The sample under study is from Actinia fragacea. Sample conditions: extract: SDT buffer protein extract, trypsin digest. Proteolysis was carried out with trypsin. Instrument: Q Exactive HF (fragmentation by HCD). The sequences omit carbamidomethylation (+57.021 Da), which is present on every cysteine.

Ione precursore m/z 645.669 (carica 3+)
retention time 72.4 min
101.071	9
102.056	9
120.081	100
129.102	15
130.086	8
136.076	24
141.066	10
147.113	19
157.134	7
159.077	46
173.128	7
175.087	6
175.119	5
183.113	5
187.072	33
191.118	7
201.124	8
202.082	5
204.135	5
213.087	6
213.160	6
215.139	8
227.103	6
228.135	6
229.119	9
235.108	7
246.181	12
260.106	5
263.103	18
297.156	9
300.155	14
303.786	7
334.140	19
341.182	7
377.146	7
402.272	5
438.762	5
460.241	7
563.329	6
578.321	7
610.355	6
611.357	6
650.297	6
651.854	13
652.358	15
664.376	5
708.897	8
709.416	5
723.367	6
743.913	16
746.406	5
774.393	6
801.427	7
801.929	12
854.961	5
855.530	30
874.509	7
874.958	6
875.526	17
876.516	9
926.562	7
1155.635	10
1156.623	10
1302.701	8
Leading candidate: DAFDALFDNAPDKLGVVK 0.99
Modifications: none; Elemental formula: C88H135N21O28; Share of listed intensity explained: 63%; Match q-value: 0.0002; Protein match: Beta-parvin-like (LOC116288996, A0A6P8HGM1); Location: 254-271; Observed mass: 1933.985 Da; Order not fixed by the main ion series: D1-A2, A5-L6, D8-N9, P11-L14
Fragment annotation: immonium F at 120.081, y1-H2O at 129.102, y1-NH3 at 130.086, y1 at 147.113, a2 at 159.077, y3++ at 173.128, b2 at 187.072, PD internal at 213.087, FD-CO internal at 235.108, y2 at 246.181, FD internal at 263.103, DAL internal at 300.155, b3 at 334.140, PDK internal at 341.182, FDN internal at 377.146, y4 at 402.272, y11++ at 578.321, PDKLGV internal at 610.355, y12++ at 651.854, y12++ isotope at 652.358, y14++ at 743.913, y15++ at 801.427, y15++ isotope at 801.929, y8 at 855.530, y16++ at 874.958, y9 at 926.562, y11 at 1155.635, y12 at 1302.701